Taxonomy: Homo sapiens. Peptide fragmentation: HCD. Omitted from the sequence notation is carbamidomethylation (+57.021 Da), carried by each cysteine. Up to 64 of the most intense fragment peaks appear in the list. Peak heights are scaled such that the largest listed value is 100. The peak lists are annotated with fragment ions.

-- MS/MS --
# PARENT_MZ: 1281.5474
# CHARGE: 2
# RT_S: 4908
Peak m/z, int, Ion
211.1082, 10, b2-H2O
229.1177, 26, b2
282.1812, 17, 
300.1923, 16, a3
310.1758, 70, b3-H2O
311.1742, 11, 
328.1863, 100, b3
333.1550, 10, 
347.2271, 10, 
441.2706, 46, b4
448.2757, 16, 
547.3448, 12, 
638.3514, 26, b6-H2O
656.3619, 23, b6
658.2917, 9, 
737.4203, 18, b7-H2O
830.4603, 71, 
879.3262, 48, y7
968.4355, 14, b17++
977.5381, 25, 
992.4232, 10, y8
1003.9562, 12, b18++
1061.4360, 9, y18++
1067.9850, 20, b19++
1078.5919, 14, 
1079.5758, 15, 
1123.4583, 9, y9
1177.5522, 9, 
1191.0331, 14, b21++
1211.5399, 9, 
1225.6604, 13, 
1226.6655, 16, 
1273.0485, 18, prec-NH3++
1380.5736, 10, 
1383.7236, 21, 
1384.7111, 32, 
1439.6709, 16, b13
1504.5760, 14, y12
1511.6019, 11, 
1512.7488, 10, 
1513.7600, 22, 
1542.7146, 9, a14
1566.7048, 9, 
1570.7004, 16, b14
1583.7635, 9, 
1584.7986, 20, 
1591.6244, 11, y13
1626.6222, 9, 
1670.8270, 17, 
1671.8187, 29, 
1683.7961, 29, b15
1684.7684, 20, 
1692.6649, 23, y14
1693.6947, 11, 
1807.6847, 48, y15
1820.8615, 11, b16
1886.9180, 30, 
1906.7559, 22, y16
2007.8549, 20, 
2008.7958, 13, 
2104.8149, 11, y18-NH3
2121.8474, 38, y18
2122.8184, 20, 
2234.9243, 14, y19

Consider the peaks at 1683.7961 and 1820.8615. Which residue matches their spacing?
gap=137.0654; residue=histidine (H); residue mass=137.0589

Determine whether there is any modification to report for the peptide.
Yes, it is modified: acetylation on the N-terminus.

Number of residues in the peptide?
22 residues.

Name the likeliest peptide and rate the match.
1) (ac)-VSVINTVDTSHEDMIHDAQMDY (very likely)

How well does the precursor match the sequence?
Computed m/z 1281.5598, giving -9.7 ppm error.

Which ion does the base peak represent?
m/z 328.1863 is labelled b3, which refers to the first 3 residues (VSV), charge 1+.